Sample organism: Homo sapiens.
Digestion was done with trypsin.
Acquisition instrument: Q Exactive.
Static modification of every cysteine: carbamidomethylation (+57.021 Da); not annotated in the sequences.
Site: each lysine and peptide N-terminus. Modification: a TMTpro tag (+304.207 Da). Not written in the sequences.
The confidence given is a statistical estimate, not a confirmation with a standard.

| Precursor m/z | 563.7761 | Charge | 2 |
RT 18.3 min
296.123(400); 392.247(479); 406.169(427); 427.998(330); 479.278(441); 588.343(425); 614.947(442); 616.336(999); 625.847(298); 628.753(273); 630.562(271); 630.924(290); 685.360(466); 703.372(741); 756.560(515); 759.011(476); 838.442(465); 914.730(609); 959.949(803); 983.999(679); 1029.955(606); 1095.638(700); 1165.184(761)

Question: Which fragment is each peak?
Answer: 296.12 y2 +YN, 392.25 b1 +S, 479.28 b2 +S, 616.34 b3 +H, 703.37 b4 +S, 406.17 y3-H2O, 685.36 b4-H2O, 588.34 a3

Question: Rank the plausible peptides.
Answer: SSHSQYN - probable, 95%

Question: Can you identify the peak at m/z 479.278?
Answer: m/z 479.278 is identified as b2, representing the first 2 residues (SS), charge 1+.

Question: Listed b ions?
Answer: b1, b2, b3 and b4.

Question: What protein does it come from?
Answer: Protein CDV3 homolog (CDV3, Q9UKY7), residues 252 to 258.